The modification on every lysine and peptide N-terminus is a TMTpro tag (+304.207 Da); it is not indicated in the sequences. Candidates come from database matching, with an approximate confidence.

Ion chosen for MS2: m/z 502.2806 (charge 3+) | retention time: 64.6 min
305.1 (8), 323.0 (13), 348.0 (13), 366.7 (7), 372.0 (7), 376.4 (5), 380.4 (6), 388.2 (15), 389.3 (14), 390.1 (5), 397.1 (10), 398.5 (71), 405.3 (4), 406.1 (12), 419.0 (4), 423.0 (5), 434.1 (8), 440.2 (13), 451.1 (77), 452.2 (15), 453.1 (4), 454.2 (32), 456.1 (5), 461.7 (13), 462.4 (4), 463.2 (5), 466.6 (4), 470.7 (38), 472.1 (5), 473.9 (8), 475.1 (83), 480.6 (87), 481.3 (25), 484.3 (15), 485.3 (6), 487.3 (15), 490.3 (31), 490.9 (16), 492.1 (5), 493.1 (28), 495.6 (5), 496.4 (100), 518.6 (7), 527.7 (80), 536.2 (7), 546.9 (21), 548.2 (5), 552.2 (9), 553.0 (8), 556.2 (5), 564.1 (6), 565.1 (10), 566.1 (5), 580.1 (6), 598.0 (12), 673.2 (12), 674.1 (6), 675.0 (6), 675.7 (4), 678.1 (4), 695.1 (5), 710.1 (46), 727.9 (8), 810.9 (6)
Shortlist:
1. LM(+15.99)DLM(+15.99)NK | 0.20
2. TGTM(+15.99)TQNK | 0.10
3. something unlisted | 0.70
More than one sequence is compatible with the scan.
Precursor neutral mass: 1503.820 Da
Fragment matches (best match):
451.1 → y1
527.7 → b6^2
388.2 → b4-18^2
470.7 → y5^2 or b5^2
496.4 → precursor-18^3
452.2 → y1 isotope

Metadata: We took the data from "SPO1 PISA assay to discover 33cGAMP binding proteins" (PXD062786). The sample was taken from Bacillus phage SPO1. Sample conditions: material: phage-infected cell lysate; extract: soluble protein after heat treatment (PISA); multiplexed conditions: buffer control, 3′3′-cGAMP 200 µM, 3′3′-cGG 200 µM; heat gradient 48–58 °C. enzyme=trypsin. MS/MS on Orbitrap Eclipse, fragmentation by CID. Fragment masses are of low resolution, good to about 0.5 m/z.